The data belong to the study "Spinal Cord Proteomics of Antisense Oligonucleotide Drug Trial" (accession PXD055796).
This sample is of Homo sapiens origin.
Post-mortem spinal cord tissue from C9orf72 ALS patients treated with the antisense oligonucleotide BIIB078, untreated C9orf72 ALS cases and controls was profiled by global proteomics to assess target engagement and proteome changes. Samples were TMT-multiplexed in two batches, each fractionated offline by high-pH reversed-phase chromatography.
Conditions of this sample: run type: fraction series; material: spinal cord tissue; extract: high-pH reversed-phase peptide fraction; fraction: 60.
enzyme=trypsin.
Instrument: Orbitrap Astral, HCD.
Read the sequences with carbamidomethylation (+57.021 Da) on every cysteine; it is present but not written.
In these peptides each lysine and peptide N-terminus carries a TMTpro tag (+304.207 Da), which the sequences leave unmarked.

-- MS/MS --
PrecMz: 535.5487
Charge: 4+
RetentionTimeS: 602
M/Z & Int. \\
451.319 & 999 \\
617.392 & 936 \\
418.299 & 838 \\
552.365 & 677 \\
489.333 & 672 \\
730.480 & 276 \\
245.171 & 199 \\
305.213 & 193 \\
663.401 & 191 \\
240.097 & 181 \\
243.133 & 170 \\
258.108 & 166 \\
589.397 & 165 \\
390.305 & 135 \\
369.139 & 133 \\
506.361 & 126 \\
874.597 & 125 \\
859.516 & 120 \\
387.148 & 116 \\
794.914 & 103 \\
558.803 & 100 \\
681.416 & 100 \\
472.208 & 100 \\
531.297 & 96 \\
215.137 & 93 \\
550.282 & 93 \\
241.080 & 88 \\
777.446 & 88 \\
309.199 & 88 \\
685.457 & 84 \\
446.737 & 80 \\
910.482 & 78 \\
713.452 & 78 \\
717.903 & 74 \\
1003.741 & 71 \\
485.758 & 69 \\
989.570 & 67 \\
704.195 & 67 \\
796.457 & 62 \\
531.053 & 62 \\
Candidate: IAQLEEQLDNETK (prob. 0.99)
Molecular formula: C80[13C]14H157N19[15N]4O32
Theoretical neutral mass: 2138.1716 Da
Bond coverage: 9 of 12
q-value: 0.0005
Precursor neutral mass: 2138.166 Da
Peak identities:
y1 451.319
b3 617.392
b1 418.299
y2 552.365
b2 489.333
b4 730.480
tag ion 305.213
y3-18 663.401
internal EQ-18 240.097
internal LE 243.133
internal EQ 258.108
a3 589.397
a1 390.305
internal EEQ-18 369.139
b5 859.516
internal EEQ 387.148
y3 681.416
precursor-17(4+) 531.297
internal LE-28 215.137
y4-18 777.446
y5-18(2+) 446.737
y5 910.482
b4-17 713.452
precursor-18(4+) 531.053